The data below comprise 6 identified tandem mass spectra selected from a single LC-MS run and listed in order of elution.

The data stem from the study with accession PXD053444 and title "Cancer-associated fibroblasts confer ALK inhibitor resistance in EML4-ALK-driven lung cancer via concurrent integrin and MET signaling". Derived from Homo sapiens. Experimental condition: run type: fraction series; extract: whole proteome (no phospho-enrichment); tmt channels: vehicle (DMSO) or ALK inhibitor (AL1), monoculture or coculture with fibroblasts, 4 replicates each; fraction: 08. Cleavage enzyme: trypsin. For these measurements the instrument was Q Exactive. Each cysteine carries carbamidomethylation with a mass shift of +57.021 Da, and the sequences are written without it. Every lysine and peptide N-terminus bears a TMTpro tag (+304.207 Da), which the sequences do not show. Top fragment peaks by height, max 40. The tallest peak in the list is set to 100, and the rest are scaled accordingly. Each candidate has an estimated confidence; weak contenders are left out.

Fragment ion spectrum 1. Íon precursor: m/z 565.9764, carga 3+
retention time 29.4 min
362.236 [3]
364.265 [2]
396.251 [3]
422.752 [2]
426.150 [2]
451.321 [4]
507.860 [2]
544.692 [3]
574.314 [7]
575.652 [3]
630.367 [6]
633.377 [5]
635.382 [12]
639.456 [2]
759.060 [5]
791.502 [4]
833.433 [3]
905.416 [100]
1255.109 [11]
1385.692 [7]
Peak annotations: y1+ +K (451.321), y4+ +PRS (791.502), y4++ (396.251), b1+ +G (362.236), b3+ +PD (574.314), b6+ +TDD (905.416)
Peptide candidates:
1. GPDTDDPRSK - good, 90%
Precursor mass error: -0.6 ppm | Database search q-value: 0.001 | Protein: Protein kinase C alpha type (PRKCA, P17252)

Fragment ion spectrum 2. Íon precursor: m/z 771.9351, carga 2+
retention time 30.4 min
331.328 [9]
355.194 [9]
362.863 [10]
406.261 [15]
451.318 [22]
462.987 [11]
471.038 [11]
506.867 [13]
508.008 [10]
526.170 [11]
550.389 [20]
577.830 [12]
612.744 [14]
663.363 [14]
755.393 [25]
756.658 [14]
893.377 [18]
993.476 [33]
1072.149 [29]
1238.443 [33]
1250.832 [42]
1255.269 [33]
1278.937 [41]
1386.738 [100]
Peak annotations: y1+ +K (451.318), y2+ +V (550.389), b1+ +T (406.261), b3+ +QE (663.363), b6+ +QSD (993.476)
Peptide candidates:
1. TQEQSDVK - good, 95%
Precursor mass error: +0.7 ppm | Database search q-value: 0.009 | Protein: Zinc transporter ZIP10 (SLC39A10, Q9ULF5)

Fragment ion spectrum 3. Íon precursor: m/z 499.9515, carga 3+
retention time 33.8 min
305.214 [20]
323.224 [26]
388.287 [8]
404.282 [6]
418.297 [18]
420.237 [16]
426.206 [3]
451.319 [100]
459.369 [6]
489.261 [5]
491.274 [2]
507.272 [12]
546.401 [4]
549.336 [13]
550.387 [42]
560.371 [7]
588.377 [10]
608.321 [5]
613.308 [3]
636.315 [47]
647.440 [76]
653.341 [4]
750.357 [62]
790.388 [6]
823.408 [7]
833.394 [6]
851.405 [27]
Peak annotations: y1+ +K (451.319), y2+ +V (550.387), y3+ +P (647.440), b1+ +D (420.237), b2+ +S (507.272), b3+ +E (636.315), b4+ +N (750.357), b5+ +T (851.405), b2-H2O+ (489.261), b5-H2O+ (833.394), a3+ (608.321), a5+ (823.408), whole tag (305.214)
Peptide candidates:
1. DSENTPVK - firm, 99%
Precursor mass error: -0.3 ppm | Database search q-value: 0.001 | Protein: SWI/SNF complex subunit SMARCC1 (SMARCC1, Q92922)

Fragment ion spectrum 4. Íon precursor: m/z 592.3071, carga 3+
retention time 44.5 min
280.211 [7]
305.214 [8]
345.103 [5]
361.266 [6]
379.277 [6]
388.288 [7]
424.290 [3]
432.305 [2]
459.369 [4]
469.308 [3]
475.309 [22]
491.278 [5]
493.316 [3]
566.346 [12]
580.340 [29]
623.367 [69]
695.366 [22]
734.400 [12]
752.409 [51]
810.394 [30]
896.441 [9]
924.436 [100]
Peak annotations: y2+ +DK (566.346), y3+ +G (623.367), y4+ +E (752.409), b2+ +FQ (580.340), b3+ +D (695.366), b4+ +D (810.394), b5+ +N (924.436), y4-H2O+ (734.400), a1+ (424.290), a5+ (896.441), int DDN (345.103), whole tag (305.214)
Peptide candidates:
1. FQDDNVEGDK - firm, 99%
Precursor mass error: -2.0 ppm | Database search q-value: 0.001 | Protein: Nuclear pore complex protein Nup205 (NUP205, Q92621)

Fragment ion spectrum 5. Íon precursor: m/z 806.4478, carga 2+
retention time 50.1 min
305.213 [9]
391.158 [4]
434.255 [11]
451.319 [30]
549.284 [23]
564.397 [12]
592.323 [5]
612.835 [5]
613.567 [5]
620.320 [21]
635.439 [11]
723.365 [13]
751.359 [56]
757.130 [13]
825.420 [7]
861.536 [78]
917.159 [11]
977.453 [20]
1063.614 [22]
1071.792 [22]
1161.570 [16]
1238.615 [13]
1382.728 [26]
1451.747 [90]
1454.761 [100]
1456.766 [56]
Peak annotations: y1+ +K (451.319), y2+ +L (564.397), y3+ +A (635.439), y5+ +PE (861.536), y7+ +AM (1063.614), b1+ +E (434.255), b2+ +D (549.284), b3+ +A (620.320), b4+ +M (751.359), b6+ +PE (977.453), b8+ +AL (1161.570), a3+ (592.323), a4+ (723.365), whole tag (305.213)
Peptide candidates:
1. EDAMPEALK - firm, 99%
Precursor mass error: -1.5 ppm | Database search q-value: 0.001 | Protein: FERM, ARHGEF and pleckstrin domain-containing protein 1 (FARP1, Q9Y4F1)

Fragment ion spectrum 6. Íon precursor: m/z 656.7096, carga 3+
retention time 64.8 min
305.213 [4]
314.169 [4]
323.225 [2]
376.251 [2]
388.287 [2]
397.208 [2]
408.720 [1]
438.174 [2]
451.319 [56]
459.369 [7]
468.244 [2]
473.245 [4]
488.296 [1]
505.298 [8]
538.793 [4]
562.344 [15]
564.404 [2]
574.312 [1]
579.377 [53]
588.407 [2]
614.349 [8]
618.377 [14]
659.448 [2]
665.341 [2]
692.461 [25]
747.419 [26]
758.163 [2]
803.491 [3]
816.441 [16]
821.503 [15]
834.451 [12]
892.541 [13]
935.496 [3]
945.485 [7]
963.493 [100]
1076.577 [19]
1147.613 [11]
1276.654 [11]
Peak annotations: y1+ +K (451.319), y2+ +Q (579.377), y3+ +L (692.461), y4+ +E (821.503), y5+ +A (892.541), b1+ +A (376.251), b2+ +E (505.298), b3+ +L (618.377), b4+ +E (747.419), b5+ +S (834.451), b6+ +E (963.493), b7+ +I (1076.577), b8+ +A (1147.613), b9+ +E (1276.654), y4-H2O+ (803.491), b5-H2O+ (816.441), b6-H2O+ (945.485), a6+ (935.496), int EIA (314.169), whole tag (305.213)
Peptide candidates:
1. AELESEIAELQK - firm, 99%
Precursor mass error: -0.1 ppm | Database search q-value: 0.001 | Protein: Protein FosB (FOSB, P53539)